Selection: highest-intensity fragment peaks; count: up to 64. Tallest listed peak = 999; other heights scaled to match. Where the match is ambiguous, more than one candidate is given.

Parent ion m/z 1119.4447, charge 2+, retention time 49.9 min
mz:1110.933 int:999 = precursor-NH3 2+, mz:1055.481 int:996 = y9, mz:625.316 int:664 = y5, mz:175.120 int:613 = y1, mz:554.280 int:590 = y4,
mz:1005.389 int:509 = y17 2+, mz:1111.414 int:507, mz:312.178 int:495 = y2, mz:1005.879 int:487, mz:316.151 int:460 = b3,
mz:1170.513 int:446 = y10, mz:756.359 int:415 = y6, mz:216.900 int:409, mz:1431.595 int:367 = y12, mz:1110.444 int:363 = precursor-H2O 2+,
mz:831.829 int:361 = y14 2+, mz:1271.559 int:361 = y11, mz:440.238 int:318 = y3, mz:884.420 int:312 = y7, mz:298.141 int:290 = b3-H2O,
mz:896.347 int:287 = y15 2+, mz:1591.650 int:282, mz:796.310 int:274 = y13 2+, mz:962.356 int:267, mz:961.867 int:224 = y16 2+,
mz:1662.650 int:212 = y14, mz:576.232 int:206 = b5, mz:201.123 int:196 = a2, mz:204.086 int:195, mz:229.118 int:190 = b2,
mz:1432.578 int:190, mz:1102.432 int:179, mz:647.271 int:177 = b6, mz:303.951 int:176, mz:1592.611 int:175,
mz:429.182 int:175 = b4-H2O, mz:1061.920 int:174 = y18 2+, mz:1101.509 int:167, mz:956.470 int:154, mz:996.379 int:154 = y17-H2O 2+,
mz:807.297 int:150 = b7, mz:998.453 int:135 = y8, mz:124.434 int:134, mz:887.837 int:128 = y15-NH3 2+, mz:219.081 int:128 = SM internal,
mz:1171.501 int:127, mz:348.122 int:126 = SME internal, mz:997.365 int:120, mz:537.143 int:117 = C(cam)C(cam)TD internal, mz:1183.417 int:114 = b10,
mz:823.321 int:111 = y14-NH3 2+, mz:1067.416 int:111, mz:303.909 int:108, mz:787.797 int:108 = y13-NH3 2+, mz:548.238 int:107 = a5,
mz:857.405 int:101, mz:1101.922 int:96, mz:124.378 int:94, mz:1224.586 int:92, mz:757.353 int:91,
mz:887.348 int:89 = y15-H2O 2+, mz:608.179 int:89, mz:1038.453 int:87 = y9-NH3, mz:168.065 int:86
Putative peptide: DISMEAC(cam)C(cam)TDGNQMANQHR, probability 0.99
Modifications: carbamidomethylation on C7 and carbamidomethylation on C8 | Precursor error: +1.4 ppm | Cleavages seen: 18 of 18 | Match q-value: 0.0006 | Protein's organism: Mus musculus | Termini: one end was not made by the enzyme | Stretches of unproven order: none

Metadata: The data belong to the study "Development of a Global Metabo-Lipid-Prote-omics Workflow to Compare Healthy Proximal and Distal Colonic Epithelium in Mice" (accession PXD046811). In terms of species, the sample is from Mus musculus. Experimental condition: genotype: wild type; health: healthy. Digest: trypsin. Precursors were fragmented using HCD; instrument: Q Exactive HF-X.